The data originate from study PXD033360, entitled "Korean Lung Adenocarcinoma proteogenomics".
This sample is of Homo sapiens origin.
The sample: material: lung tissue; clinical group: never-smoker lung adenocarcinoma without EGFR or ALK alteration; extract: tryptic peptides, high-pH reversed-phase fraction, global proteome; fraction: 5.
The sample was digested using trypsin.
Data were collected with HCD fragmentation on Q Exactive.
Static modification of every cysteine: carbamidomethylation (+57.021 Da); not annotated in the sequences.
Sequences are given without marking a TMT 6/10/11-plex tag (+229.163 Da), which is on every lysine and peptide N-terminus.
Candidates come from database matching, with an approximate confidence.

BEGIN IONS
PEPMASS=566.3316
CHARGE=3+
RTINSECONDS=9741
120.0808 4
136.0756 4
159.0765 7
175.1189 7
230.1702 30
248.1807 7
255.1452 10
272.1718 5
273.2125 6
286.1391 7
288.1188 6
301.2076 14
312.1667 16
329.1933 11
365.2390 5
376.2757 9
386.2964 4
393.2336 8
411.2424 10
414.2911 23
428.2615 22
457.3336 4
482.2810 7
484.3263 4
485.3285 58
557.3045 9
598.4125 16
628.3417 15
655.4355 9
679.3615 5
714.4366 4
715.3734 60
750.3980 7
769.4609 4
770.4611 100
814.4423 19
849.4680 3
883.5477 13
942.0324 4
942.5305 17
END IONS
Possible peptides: {"ALAIGDLVSAEVGPR": "very high, 99%"}
Modifications: only the fixed ones; Chemical formula: C72[13C]4H130N19[15N]O23; Precursor error: +0.4 ppm; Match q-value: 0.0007; Source protein: Aminopeptidase B (RNPEP, Q9H4A4); Residues: 232-246; Cleavage: one end was not made by the enzyme; Order not shown by the fragments: none
Fragment ions:
int. SA: 159.0765
y1: 175.1189
whole tag: 230.1702
y2-NH3: 255.1452
y2: 272.1718
a1: 273.2125
int. IGD: 286.1391
int. SAE: 288.1188
b1: 301.2076
y3-NH3: 312.1667
y3: 329.1933
a2: 386.2964
b2: 414.2911
y4: 428.2615
a3: 457.3336
b3: 485.3285
y5: 557.3045
b4: 598.4125
y6: 628.3417
b5: 655.4355
y7: 715.3734
b6: 770.4611
y8: 814.4423
b7: 883.5477